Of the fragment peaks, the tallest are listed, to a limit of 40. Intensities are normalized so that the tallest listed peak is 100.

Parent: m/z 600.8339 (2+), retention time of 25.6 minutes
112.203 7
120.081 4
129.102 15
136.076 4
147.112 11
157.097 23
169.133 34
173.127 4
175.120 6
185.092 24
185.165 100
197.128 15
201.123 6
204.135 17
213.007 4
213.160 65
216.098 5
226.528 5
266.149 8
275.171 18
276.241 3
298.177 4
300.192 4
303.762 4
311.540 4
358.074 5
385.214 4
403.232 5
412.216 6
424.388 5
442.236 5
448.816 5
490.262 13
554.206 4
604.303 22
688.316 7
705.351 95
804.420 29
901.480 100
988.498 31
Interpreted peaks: y1 147.112, y2 204.135, y3 275.171, y4 403.232, y5 490.262, y6 604.303, y7 705.351, y8 804.420, y9 901.480, y10 988.498, b2 213.160, b3 300.192, y1-18 129.102, y7-17 688.316, y9-18(2+) 442.236, a2 185.165, int(SP-28) 157.097, int(PV-28) 169.133, int(LS-28) 173.127, int(SP) 185.092, int(PV) 197.128, int(LS) 201.123, int(TN) 216.098, int(LSP) 298.177, int(PVTN) 412.216
Suggested sequence: VLSPVTNSQAGK - almost certain
Formula: C51H89N15O18
Theoretical neutral mass: 1199.6510 Da
Matched intensity: 90%
Backbone bonds with an ion: 10 of 11
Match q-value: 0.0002
Protein match: Isoleucine--tRNA ligase (ileS, S5ZYU2)
Location: 213-224
Measured neutral mass: 1199.653 Da
Order taken from the database: V1-L2

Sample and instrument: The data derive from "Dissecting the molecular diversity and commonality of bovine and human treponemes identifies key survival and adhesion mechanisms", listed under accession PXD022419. Sample details: organism: Treponema pedis; material: cell pellet. Enzyme used for proteolysis: trypsin. Note that the instrument was Q Exactive.